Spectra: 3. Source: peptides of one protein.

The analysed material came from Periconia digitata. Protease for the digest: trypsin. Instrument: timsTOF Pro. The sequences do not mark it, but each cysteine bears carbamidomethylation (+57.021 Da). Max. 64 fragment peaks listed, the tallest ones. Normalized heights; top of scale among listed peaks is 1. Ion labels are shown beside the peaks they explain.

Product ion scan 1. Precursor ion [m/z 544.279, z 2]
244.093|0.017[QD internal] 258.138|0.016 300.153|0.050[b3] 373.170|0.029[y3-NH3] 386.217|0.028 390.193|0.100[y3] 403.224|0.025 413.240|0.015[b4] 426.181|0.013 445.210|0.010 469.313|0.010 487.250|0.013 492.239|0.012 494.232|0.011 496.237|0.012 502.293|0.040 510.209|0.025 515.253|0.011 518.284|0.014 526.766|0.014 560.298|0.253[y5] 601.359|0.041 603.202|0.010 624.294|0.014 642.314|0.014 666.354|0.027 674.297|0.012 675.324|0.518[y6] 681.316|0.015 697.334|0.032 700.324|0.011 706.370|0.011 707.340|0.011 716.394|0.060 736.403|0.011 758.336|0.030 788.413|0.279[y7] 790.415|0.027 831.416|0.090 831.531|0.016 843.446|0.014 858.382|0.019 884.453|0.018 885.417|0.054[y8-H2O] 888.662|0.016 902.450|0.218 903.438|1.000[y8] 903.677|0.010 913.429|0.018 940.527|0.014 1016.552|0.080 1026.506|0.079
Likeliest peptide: ALDIDGIQDK
Certainty: confident

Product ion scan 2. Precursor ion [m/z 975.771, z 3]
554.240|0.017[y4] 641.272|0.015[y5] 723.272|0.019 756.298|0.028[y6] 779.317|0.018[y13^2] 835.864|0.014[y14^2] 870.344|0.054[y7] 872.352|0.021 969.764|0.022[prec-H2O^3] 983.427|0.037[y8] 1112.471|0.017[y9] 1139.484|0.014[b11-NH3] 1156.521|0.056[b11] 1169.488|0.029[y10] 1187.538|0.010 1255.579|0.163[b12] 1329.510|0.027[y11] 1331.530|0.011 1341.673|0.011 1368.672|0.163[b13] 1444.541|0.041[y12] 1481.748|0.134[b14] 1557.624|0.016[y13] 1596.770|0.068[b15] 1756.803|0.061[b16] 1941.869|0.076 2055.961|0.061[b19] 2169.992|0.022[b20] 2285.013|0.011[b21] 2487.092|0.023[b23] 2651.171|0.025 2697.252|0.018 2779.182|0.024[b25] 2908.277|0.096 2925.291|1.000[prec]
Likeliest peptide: TQSGDKPQQDAVIIDCGELNDSDYEK
Certainty: confident

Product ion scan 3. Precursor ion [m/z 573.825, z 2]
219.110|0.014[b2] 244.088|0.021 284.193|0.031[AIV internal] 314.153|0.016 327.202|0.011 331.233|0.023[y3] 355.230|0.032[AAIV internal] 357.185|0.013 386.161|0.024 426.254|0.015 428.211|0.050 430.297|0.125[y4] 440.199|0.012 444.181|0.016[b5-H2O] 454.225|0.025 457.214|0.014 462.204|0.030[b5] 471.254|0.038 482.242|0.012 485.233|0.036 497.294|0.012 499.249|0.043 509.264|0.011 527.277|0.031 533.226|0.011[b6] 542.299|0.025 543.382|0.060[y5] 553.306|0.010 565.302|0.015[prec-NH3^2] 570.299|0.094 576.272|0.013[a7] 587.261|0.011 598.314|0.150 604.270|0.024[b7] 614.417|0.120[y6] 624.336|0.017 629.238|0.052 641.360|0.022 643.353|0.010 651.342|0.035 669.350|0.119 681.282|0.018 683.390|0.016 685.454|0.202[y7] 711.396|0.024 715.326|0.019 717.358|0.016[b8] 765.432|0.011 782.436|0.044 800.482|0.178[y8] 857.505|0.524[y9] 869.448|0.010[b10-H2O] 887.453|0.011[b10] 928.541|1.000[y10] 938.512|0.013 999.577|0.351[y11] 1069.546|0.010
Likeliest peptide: FAAGDAAIVALK
Certainty: confident

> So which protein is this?
peptidylprolyl isomerase (PDIGIT_LOCUS15619, A0A9W4XZF4).

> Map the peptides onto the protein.
TQSGDKPQQDAVIIDCGELNDSDYEK (182-207), ALDIDGIQDK (322-331), FAAGDAAIVALK (363-374).

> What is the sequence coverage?
Coverage 12% (48/397 residues).